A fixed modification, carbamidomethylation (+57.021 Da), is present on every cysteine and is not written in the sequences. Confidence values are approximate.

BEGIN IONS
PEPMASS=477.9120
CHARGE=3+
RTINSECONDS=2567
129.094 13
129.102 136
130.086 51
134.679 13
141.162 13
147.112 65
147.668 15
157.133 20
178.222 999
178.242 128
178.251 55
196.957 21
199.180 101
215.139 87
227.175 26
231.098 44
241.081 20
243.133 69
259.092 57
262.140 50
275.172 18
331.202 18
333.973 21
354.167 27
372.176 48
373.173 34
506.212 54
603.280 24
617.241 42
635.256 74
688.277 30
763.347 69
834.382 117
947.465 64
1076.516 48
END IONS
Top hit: ILEEIAKEDEDK
Confidence in the match: confident, 99%
Competing matches: -
Formula: C61H102N14O25
Calculated mass: 1430.7141 Da
Precursor error: +0.1 ppm
Cleavages seen: 9 of 11
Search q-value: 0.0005
Termini: one end was not made by the enzyme
Order not shown by the fragments: D9-E10
What each peak is: 129.102 = y1-H2O | 130.086 = y1-NH3 | 147.112 = y1 | 199.180 = a2 | 227.175 = b2 | 262.140 = y2 | 354.167 = LEE-H2O internal | 372.176 = LEE internal | 373.173 = y3-H2O | 506.212 = y4 | 603.280 = y10++ | 617.241 = y5-H2O | 635.256 = y5 | 763.347 = y6 | 834.382 = y7 | 947.465 = y8 | 1076.516 = y9

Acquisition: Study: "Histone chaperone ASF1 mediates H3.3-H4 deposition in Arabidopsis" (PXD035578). The sample is from Arabidopsis thaliana. The study asks whether the Arabidopsis histone chaperone ASF1 works with the HIRA (H3.3) or CAF-1 (H3.1) deposition pathway. Immunoprecipitation-mass spectrometry of tagged ASF1A and ASF1B from inflorescences identified interacting proteins, alongside genetic, chromatin and transcriptomic analyses of asf1 mutants. Recorded for this sample: strain: Col-0; method: IP-MS, 140 min gradient, Orbitrap. For digestion, trypsin was used. Fragmented using HCD.